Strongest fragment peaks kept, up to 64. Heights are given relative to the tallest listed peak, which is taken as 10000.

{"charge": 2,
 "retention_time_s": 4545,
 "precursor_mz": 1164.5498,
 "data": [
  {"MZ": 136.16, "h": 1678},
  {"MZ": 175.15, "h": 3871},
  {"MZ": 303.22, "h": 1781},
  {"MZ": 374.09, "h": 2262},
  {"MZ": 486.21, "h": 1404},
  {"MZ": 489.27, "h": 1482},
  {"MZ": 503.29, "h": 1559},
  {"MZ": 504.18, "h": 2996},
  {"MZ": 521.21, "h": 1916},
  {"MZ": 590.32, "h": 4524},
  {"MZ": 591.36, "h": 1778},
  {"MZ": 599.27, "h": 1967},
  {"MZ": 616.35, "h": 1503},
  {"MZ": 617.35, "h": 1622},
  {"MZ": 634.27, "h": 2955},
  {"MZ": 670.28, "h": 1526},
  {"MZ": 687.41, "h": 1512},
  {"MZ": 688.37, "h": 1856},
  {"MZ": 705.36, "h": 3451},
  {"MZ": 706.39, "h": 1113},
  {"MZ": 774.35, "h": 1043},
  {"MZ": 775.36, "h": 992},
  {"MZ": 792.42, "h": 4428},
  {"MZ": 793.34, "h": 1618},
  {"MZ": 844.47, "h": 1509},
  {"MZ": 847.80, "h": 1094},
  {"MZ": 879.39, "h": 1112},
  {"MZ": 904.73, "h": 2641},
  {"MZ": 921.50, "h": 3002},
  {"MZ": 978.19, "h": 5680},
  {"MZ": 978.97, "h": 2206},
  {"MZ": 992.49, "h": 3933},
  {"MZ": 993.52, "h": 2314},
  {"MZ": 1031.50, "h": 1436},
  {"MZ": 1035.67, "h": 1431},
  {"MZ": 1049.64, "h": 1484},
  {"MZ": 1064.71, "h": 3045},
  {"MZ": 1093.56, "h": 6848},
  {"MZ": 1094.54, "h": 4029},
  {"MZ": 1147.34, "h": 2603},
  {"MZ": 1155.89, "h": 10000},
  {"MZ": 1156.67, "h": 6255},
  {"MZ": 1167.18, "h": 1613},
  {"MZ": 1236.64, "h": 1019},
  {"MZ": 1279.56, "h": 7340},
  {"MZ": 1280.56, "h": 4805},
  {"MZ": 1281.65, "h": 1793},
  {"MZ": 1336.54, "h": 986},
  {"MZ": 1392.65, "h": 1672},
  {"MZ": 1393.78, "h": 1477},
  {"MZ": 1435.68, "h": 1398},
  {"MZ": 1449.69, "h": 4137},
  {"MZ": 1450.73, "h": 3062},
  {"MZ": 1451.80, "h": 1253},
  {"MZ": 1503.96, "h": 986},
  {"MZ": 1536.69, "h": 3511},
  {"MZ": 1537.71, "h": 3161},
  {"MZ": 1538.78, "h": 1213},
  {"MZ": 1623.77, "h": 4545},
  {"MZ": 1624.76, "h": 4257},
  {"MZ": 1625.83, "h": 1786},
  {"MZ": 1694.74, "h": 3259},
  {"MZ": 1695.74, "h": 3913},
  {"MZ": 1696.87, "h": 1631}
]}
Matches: {"SNGDFLASSGLWTAESDTWKR": "99%"}
Modified residues: none | Formula: C102H150N28O35 | Theoretical neutral mass: 2327.0818 Da
What each peak is: y1+ 175.15 | y2+ 303.22 | y3+ 489.27 | y4+ 590.32 | y6+ 792.42 | y7+ 921.50 | y8+ 992.49 | y9+ 1093.56 | y10+ 1279.56 | y11+ 1392.65 | y12+ 1449.69 | y13+ 1536.69 | y14+ 1623.77 | y15+ 1694.74 | y16++ 904.73 | y17++ 978.19 | y18++ 1035.67 | b4+ 374.09 | b5+ 521.21 | b6+ 634.27 | b9+ 879.39 | b13+ 1336.54 | b5-H2O+ 503.29 | b5-NH3+ 504.18 | b6-H2O+ 616.35 | b6-NH3+ 617.35 | b11-H2O+ 1031.50 | y5-H2O+ or b7-H2O+ 687.41 | y5-NH3+ or b7-NH3+ 688.37 | y5+ or b7+ 705.36 | b8-H2O+ or y6-H2O+ 774.35 | precursor-H2O++ 1155.89 | y4+ iso1 591.36 | y6+ iso1 793.34 | y8+ iso1 993.52 | y9+ iso1 1094.54 | y10+ iso1 1280.56 | y11+ iso1 1393.78 | y12+ iso1 1450.73 | y13+ iso1 1537.71 | y14+ iso1 1624.76 | y15+ iso1 1695.74

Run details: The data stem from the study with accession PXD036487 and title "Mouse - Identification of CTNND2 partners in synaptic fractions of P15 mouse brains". This one is from Mus musculus. Sample conditions: strain: Swiss; material: brain synaptic membrane fraction; time: postnatal day 15. Protease used: trypsin. These are HCD spectra acquired on Orbitrap Fusion. Expect fragment mass errors of up to 0.5 m/z.